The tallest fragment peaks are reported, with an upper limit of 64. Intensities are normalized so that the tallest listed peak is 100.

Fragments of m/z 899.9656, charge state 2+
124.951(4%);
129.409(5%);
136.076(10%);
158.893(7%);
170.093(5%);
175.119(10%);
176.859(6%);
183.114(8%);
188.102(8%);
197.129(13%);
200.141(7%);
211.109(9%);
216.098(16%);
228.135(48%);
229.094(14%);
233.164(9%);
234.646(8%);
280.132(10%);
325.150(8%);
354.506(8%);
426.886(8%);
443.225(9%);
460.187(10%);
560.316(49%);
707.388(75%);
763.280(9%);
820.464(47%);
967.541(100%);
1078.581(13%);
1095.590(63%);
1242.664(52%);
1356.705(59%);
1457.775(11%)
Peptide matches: {"INNTNFQFLFNTGLR": 0.99}
PTMs: none
Calculated monoisotopic mass: 1797.9162 Da
Mass error: +0.2 ppm
Explained intensity: 82%
Bond coverage: 9 of 14
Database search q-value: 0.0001
Matched peaks:
124.951(4%) [none];
129.409(5%) [none];
136.076(10%) [none];
158.893(7%) [none];
170.093(5%) [none];
175.119(10%) [y1];
176.859(6%) [none];
183.114(8%) [none];
188.102(8%) [int(NT-CO)];
197.129(13%) [none];
200.141(7%) [a2];
211.109(9%) [b2-NH3];
216.098(16%) [int(NT)];
228.135(48%) [b2];
229.094(14%) [int(NN)];
233.164(9%) [none];
234.646(8%) [none];
280.132(10%) [none];
325.150(8%) [b3-NH3];
354.506(8%) [none];
426.886(8%) [none];
443.225(9%) [b4];
460.187(10%) [none];
560.316(49%) [y5];
707.388(75%) [y6];
763.280(9%) [none];
820.464(47%) [y7];
967.541(100%) [y8];
1078.581(13%) [y9-NH3];
1095.590(63%) [y9];
1242.664(52%) [y10];
1356.705(59%) [y11];
1457.775(11%) [none]

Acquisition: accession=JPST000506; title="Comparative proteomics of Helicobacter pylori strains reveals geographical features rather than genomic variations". The enzyme used for digestion was trypsin.